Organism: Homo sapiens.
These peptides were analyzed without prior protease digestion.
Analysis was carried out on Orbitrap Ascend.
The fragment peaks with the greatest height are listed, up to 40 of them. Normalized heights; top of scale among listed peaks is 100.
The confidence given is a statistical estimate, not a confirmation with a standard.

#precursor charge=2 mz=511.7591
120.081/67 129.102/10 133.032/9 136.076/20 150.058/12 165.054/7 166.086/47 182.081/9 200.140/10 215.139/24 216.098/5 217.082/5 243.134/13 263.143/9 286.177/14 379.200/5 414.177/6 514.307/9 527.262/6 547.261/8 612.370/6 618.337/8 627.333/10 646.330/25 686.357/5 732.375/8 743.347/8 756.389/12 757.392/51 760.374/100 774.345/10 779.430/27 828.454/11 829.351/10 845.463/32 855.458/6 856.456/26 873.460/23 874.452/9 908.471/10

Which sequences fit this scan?
- NERFVNLM (firm)

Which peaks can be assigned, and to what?
120.081: immonium F | 150.058: y1 | 216.098: a2 | 263.143: y2 | 547.261: b4 | 618.337: a5 | 646.330: b5 | 732.375: a6 | 743.347: b6-NH3 | 760.374: b6 | 779.430: y6 | 845.463: a7 | 855.458: b7-H2O | 873.460: b7 | 908.471: y7

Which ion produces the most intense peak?
m/z 760.374 is due to b6, that is, the first 6 residues (NERFVN), charge 1+.